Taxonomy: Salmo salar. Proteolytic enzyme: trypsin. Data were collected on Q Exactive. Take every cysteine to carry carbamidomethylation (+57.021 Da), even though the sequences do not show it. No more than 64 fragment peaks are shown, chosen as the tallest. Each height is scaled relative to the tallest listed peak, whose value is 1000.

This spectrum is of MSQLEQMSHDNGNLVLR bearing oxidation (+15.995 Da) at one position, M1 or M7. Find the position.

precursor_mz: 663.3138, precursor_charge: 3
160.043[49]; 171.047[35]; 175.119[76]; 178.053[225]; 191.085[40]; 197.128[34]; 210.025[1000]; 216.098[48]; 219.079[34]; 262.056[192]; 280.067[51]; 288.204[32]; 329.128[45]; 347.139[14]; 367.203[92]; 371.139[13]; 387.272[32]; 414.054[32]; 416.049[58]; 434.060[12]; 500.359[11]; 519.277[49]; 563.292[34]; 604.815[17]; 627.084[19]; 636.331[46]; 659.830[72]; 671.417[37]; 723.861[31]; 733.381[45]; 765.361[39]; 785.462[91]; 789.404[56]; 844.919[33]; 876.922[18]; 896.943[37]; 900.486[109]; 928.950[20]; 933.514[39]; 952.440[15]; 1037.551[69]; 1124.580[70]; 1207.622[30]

Answer: M7 (MSQLEQM(ox)SHDNGNLVLR). b2 at 219.079, b3 at 347.139 and y16++ at 928.950 will fit M7 but will not fit M1.

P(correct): 0.99
Peaks accounted for:
175.12,y1
191.09,a2
219.08,b2
288.20,y2
329.13,b3-H2O
347.14,b3
387.27,y3
500.36,y4
519.28,y9++
671.42,y6
785.46,y7
876.92,y15-NH3++
900.49,y8
928.95,y16++
1037.55,y9
1124.58,y10
1207.62,y11-CH4SO